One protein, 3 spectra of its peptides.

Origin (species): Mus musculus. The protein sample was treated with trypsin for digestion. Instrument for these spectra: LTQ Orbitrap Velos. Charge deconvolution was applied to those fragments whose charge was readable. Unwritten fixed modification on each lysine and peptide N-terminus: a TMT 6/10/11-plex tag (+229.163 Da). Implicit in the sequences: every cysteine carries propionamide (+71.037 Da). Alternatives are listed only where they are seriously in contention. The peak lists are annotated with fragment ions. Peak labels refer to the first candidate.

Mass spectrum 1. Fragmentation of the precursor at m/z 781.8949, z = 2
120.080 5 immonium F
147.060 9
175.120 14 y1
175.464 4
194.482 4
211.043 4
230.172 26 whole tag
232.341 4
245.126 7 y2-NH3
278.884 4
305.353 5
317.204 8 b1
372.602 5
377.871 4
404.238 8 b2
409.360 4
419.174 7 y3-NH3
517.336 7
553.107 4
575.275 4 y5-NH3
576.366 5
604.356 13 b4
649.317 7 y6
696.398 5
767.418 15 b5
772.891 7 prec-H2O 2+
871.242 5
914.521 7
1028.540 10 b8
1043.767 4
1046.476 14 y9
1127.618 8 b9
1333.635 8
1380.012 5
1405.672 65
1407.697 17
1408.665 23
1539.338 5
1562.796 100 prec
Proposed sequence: SSLSYFGGVCSR (secure, 99%)

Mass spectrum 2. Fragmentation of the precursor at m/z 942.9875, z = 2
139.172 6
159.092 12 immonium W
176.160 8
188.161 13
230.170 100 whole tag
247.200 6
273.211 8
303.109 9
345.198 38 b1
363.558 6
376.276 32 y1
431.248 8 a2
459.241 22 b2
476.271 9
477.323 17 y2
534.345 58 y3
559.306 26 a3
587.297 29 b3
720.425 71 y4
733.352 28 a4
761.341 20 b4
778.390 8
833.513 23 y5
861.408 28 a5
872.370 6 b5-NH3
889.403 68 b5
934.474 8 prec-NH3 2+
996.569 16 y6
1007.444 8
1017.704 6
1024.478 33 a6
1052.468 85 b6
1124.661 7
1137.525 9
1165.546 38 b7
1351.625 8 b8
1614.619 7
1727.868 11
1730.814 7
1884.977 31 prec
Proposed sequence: DNQCQYIWGTK (secure, 99%)

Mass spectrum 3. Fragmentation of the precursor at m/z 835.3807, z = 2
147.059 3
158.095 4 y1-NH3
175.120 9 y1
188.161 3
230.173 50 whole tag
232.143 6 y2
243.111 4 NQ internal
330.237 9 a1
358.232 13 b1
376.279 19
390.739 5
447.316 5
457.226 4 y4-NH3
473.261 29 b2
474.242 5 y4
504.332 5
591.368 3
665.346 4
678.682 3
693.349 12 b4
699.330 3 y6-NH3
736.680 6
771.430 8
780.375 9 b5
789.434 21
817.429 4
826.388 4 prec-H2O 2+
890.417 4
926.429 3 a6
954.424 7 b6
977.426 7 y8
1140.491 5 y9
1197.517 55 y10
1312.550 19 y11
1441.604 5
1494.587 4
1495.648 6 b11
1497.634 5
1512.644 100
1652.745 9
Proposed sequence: QDGYSCNQNQGR (secure, 99%)

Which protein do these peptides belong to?
Disintegrin and metalloproteinase domain-containing protein 23 (Adam23, Q9R1V7).

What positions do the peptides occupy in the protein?
SSLSYFGGVCSR (396-407), QDGYSCNQNQGR (584-595), DNQCQYIWGTK (605-615).

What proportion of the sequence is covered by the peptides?
4% of the protein: 35 of 829 residues.